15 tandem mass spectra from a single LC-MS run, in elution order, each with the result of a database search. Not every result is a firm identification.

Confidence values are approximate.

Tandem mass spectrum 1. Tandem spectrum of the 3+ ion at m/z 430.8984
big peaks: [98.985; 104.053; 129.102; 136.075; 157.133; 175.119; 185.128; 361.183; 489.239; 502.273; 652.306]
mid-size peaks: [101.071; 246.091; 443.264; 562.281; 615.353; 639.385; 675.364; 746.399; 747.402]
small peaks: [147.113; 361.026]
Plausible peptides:
- GASKVPVYQGER (confidence 90%)
From protein: Esterified fatty acid cis/trans isomerase (cti, Q88KB4); Protein positions: 67-78
Identified fragments: {"101.071": "a2", "136.075": "imm(Y)", "175.119": "y1", "361.183": "y3", "443.264": "b5", "489.239": "y4", "639.385": "b7", "652.306": "y5"}

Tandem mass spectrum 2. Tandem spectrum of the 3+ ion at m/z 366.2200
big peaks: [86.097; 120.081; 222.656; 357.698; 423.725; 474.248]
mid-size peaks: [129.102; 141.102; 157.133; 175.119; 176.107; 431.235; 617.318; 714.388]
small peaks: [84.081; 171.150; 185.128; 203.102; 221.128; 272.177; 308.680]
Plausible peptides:
- ALVVPDKAQR (confidence 90%)
From protein: Glutamate synthase, large subunit (PP_1060, Q88NZ3); Protein positions: 444-453
Identified fragments: {"84.081": "imm(K-NH3)", "86.097": "imm(L/I)", "157.133": "a2", "175.119": "y1", "185.128": "b2", "357.698": "y6++", "714.388": "y6"}

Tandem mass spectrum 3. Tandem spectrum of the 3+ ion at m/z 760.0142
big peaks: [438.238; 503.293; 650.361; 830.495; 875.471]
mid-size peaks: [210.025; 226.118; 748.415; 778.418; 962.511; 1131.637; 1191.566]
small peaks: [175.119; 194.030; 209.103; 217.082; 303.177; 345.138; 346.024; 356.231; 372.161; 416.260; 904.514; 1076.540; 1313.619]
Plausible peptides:
- TDQQTNGAAAEDNSPQFSLQR (confidence 99%)
From protein: Protein-export protein SecB (secB, Q88CX7); Protein positions: 2-22
Identified fragments: {"175.119": "y1", "217.082": "b2", "226.118": "internal PQ", "303.177": "y2", "345.138": "b3", "416.260": "y3", "438.238": "y7++", "503.293": "y4", "650.361": "y5", "778.418": "y6", "875.471": "y7", "962.511": "y8", "1076.540": "y9", "1191.566": "y10"}

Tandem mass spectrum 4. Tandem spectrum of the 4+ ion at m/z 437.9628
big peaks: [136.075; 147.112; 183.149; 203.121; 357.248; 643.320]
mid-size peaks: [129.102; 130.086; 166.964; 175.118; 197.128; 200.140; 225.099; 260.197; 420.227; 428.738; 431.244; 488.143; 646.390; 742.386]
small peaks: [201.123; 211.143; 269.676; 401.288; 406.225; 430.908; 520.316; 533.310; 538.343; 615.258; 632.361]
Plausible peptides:
- SHKIEFPC[Carbamidomethyl]DDYPIK (confidence 99%)
From protein: UPF0250 protein PP_4802 (PP_4802, Q88DM3); Protein positions: 8-21
Identified fragments: {"129.102": "y1-H2O", "130.086": "y1-NH3", "136.075": "imm(Y)", "147.112": "y1", "183.149": "internal PI-CO", "211.143": "internal PI", "225.099": "b2", "260.197": "y2", "357.248": "y3", "420.227": "b7++", "488.143": "internal PC[Carbamidomethyl]DD", "520.316": "y4", "615.258": "b10++", "742.386": "b6"}

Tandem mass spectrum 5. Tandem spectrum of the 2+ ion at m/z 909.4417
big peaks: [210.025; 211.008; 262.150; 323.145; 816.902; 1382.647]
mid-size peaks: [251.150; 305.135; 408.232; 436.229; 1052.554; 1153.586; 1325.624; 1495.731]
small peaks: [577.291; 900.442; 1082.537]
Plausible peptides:
- GQHIGGDATFTGVSIDSR (confidence 90%)
From protein: UDP-N-acetylmuramoyl-tripeptide--D-alanyl-D-alanine ligase (murF, Q88N80); Protein positions: 16-33
Identified fragments: {"251.150": "internal HI", "262.150": "y2", "305.135": "b3-H2O", "323.145": "b3", "408.232": "a4", "436.229": "b4", "577.291": "y5", "816.902": "y16++", "900.442": "prec-H2O++", "1082.537": "y10", "1153.586": "y11", "1325.624": "y13", "1382.647": "y14", "1495.731": "y15"}

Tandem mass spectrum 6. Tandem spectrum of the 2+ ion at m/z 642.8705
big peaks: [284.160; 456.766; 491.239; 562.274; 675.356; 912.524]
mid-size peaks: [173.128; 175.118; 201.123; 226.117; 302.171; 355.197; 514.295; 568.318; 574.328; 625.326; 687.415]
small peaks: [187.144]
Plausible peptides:
- SLTAPQLGSAAIR (confidence 90%)
From protein: Acetyl-CoA acetyltransferase (PP_2215, Q88KS4); Protein positions: 27-39
Identified fragments: {"173.128": "a2", "175.118": "y1", "201.123": "b2", "226.117": "internal PQ", "284.160": "b3-H2O", "302.171": "b3", "355.197": "b4-H2O", "456.766": "y9++", "574.328": "y6", "687.415": "y7", "912.524": "y9"}

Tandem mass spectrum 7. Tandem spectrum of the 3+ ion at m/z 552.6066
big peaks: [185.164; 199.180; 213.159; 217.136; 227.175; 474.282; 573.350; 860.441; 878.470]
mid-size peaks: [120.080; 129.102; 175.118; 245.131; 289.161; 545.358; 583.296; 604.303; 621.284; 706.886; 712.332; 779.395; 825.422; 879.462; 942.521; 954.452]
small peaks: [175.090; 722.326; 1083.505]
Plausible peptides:
- VIMASAEELEAHAER (confidence 99%)
From protein: DNA polymerase III subunit epsilon (dnaQ, Q88FF6); Protein positions: 215-229
Identified fragments: {"175.118": "y1", "185.164": "a2", "213.159": "b2", "583.296": "y5", "621.284": "y11++", "712.332": "y6", "722.326": "y13++", "825.422": "y7", "954.452": "y8", "1083.505": "y9"}

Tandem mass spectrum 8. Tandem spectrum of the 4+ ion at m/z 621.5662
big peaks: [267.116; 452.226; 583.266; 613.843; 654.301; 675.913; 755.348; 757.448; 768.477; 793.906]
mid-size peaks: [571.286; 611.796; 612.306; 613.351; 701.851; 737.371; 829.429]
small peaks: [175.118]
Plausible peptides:
- ALPAKVPAEHAASLDDAATAMGGYR (confidence 90%)
From protein: Methyl-accepting chemotaxis protein McpQ (mcpQ, Q88D09); Protein positions: 212-236
Identified fragments: {"175.118": "y1", "452.226": "y4", "583.266": "y5", "654.301": "y6", "755.348": "y7", "793.906": "b16++", "829.429": "b17++"}

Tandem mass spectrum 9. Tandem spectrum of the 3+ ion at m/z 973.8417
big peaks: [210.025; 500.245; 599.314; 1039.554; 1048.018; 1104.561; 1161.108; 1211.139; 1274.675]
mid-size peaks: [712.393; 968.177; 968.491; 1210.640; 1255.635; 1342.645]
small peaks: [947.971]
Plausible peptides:
- ADGKQVLLTVTGVSAHSSEPESGINPVAR (confidence 90%)
From protein: Dipeptidase (PP_0203, Q88RC9); Protein positions: 350-378
Identified fragments: {"500.245": "b5", "599.314": "b6", "712.393": "b7", "947.971": "y19++", "968.177": "prec-NH3+++", "1039.554": "y10", "1048.018": "y21++", "1104.561": "y22++", "1161.108": "y23++", "1210.640": "y24++", "1211.139": "y24++ isotope", "1255.635": "y12", "1274.675": "y25++", "1342.645": "y13"}

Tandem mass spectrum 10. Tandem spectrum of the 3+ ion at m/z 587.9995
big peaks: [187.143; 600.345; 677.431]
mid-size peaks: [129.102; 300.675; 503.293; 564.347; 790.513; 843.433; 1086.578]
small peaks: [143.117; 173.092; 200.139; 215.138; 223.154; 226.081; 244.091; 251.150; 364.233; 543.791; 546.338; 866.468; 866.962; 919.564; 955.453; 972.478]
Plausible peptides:
- HIISLLLENEPGALSR (confidence 99%)
From protein: Acetolactate synthase small subunit (ilvH, Q88DY9); Protein positions: 3-18
Identified fragments: {"223.154": "a2", "226.081": "internal EN-H2O", "244.091": "internal EN", "251.150": "b2", "300.675": "y6++", "364.233": "b3", "503.293": "y5", "546.338": "b5-H2O", "564.347": "b5", "600.345": "y6", "677.431": "b6", "790.513": "b7", "843.433": "y8", "919.564": "b8", "955.453": "y9-NH3", "972.478": "y9"}

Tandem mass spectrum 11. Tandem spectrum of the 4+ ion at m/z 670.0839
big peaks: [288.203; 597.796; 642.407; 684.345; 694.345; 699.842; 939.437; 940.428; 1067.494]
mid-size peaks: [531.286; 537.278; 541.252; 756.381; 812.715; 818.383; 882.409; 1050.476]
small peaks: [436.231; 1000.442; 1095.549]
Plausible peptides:
- SKNAHADNTAALFGIVQGGMYQDLR (confidence 90%)
From protein: Queuine tRNA-ribosyltransferase (tgt, Q88PL7); Protein positions: 169-193
Identified fragments: {"288.203": "y2", "531.286": "y4", "541.252": "b11++", "597.796": "b12++", "694.345": "y5", "699.842": "b14++", "756.381": "b15++", "882.409": "y7", "939.437": "b9", "1050.476": "y9-NH3", "1067.494": "y9"}

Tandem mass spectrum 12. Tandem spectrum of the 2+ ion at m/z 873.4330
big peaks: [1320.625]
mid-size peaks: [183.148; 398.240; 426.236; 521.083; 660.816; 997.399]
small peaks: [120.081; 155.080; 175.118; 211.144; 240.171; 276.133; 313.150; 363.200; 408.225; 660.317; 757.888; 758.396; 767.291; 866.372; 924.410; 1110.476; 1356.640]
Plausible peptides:
- SAGPIPLLMVEC[Carbamidomethyl]SSER (confidence 90%)
From protein: 33 kDa chaperonin (hslO, Q88R81); Protein positions: 74-89
Identified fragments: {"155.080": "internal GP", "175.118": "y1", "183.148": "internal PI-CO", "211.144": "internal PI", "313.150": "b4", "398.240": "a5", "408.225": "b5-H2O", "426.236": "b5", "660.816": "y11++", "767.291": "y6", "866.372": "y7", "997.399": "y8", "1110.476": "y9", "1320.625": "y11"}

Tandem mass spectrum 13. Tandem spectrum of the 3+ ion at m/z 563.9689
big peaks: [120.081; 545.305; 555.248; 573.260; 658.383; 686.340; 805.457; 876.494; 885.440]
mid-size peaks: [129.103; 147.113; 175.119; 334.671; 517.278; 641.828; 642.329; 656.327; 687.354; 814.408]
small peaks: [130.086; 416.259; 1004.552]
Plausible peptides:
- RDEATIQAFLEQLR (confidence 50%)
- RDEATIQAFIEQLR (confidence 50%)
Identified fragments (best match): {"120.081": "imm(F)", "175.119": "y1", "334.671": "b6-H2O++", "416.259": "y3", "545.305": "y4", "555.248": "b5-H2O", "573.260": "b5", "658.383": "y5", "686.340": "b6", "805.457": "y6", "814.408": "b7", "876.494": "y7", "885.440": "b8", "1004.552": "y8"}

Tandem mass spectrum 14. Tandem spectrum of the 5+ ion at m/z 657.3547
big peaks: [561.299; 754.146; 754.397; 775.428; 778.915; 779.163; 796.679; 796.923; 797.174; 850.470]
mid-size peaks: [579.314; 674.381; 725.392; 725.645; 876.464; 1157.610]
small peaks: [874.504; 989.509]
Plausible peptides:
- VAVDSGKLDDAAAELKSVLDKPADVTLGEISR (confidence 60%)
Identified fragments: {"561.299": "y5", "579.314": "y11++", "674.381": "y6", "775.428": "y7", "850.470": "y16++", "874.504": "y8", "876.464": "b18-H2O++", "989.509": "y9", "1157.610": "y11"}

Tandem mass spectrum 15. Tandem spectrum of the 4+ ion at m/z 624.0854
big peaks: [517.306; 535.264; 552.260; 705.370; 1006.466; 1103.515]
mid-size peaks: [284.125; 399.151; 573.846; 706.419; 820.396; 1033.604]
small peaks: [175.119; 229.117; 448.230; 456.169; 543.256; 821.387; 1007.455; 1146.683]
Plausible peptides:
- HKVELVVLDLMLPGEDGLSLC[Carbamidomethyl]R (confidence 90%)
From protein: DNA-binding response regulator (gltR-I, Q88R63); Protein positions: 45-66
Identified fragments: {"175.119": "y1", "229.117": "internal VE", "284.125": "internal PGE", "399.151": "internal PGED", "448.230": "y3", "456.169": "internal PGEDG", "517.306": "b9++", "535.264": "y4", "543.256": "y10-H2O++", "552.260": "y10++", "573.846": "b10++", "705.370": "y6", "706.419": "b6", "820.396": "y7", "1006.466": "y9", "1033.604": "b9", "1103.515": "y10", "1146.683": "b10"}

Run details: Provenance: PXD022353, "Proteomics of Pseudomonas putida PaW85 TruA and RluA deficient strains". This sample is of Pseudomonas putida KT2440 origin. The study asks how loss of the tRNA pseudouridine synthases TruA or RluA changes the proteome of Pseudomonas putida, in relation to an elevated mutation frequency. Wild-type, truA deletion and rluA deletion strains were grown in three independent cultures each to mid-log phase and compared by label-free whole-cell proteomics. Conditions of this sample: strain: PaW85 (KT2440 isogenic); material: whole cells; genotype: truA deletion; medium: M9 glucose + casamino acids; time: mid-log phase. Protein digestion was performed with trypsin. These spectra were measured on LTQ Orbitrap XL.